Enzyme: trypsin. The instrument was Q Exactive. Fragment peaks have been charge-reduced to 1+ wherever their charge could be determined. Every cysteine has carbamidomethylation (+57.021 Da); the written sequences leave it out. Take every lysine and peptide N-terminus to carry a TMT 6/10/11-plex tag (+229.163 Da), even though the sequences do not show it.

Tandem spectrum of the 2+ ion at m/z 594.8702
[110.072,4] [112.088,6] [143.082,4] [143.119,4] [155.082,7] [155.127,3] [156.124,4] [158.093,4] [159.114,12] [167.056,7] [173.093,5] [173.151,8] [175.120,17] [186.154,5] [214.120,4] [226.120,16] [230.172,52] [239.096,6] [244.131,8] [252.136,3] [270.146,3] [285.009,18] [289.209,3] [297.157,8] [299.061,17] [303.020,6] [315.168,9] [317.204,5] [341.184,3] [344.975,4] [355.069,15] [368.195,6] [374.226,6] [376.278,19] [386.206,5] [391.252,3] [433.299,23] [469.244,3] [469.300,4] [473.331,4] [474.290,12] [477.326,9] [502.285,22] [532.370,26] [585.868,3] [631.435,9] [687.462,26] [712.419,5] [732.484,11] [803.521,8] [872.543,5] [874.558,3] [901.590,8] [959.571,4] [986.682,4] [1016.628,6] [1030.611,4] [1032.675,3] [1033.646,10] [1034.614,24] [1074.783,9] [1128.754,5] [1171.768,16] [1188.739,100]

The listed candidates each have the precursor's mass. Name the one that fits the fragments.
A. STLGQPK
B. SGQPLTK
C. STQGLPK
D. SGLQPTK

Candidate B, SGQPLTK. Count of matched b and y ions: 4 for A, 8 for B, 4 for C and 6 for D.

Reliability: good
Peak annotations: [(230.172, "whole tag"), (289.209, "a1"), (317.204, "b1"), (374.226, "b2"), (376.278, "y1"), (474.290, "a3"), (477.326, "y2"), (502.285, "b3"), (585.868, "precursor-18^2"), (687.462, "y4"), (712.419, "b5"), (872.543, "y6"), (1188.739, "precursor")]